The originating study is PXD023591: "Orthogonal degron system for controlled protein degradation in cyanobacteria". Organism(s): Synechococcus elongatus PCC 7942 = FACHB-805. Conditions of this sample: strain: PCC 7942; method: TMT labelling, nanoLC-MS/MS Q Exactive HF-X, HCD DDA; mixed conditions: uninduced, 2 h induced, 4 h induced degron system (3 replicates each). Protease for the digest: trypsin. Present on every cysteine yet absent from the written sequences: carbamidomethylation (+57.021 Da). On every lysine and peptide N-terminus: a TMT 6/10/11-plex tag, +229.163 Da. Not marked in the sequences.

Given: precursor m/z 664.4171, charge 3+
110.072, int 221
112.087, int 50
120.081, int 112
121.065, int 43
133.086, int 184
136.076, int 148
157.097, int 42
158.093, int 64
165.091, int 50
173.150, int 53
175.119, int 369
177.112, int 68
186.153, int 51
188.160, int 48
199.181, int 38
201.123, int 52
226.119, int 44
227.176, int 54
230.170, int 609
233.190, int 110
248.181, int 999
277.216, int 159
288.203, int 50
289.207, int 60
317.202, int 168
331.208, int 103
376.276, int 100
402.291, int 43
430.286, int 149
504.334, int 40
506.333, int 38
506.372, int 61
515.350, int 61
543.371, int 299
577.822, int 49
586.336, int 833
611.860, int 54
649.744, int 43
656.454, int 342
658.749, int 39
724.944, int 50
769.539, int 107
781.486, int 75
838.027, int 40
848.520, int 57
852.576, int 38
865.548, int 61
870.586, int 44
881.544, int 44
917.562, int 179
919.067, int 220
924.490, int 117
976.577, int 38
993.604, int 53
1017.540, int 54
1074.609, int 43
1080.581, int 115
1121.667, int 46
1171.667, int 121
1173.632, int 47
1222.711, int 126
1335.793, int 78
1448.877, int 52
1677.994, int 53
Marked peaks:
  175.119 y1 +R
  865.548 y5
  993.604 y6 +Q
  1121.667 y7 +Q
  1222.711 y8 +T
  611.860 y8^2
  1335.793 y9 +L
  1448.877 y10 +L
  724.944 y10^2
  781.486 y11^2 +L
  838.027 y12^2 +I
  317.202 b1 +S
  430.286 b2 +I
  543.371 b3 +L
  656.454 b4 +L
  769.539 b5 +L
  870.586 b6 +T
  158.093 y1-NH3
  515.350 y2-NH3
  848.520 y5-NH3
  976.577 y6-NH3
  852.576 b6-H2O
  289.207 a1
  402.291 a2
  658.749 precursor-NH3^3
  112.087 R-NH3 immonium
  136.076 Y immonium
  230.170 whole tag
Interpretation: SILLLTQQGYIKR (0.99)
Calculated mass: 1990.2345 Da; Mass error: -2.5 ppm; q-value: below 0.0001; Protein match: DNA gyrase subunit A (gyrA, Q31RN3); Residues: 508-520; Organism: Synechococcus elongatus